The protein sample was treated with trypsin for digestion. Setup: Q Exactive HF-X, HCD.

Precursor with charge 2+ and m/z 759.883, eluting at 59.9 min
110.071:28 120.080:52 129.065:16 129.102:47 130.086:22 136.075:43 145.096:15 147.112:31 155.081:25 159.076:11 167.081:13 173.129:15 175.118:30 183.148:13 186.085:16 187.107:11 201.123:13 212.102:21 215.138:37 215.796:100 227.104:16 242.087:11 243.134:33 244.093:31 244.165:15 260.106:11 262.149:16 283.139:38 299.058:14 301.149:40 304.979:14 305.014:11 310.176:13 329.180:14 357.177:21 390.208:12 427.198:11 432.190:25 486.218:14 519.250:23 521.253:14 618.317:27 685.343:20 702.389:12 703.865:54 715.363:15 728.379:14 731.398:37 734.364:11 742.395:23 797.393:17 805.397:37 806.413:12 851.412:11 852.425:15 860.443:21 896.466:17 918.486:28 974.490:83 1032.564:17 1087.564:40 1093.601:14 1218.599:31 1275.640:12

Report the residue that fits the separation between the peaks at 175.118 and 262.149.
Subtraction gives 87.031, which matches the residue mass of serine (S) (87.032).

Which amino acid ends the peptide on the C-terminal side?
Arginine [R].

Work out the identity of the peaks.
175.118 → y(1)
262.149 → y(2)
390.208 → y(3)
519.250 → y(4)
618.317 → y(5)
731.398 → y(6)
860.443 → y(7)
974.490 → y(8)
1087.564 → y(9)
1218.599 → y(10)
301.149 → b(3)
432.190 → b(4)
715.363 → y(12)-18^2
155.081 → b(2)-18
283.139 → b(3)-18
145.096 → a(2)
357.177 → internal-INE

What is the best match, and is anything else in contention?
ATQMINEIVEQSR
Match confidence: 99%

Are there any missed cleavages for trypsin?
None present.

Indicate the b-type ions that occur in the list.
b3 and b4.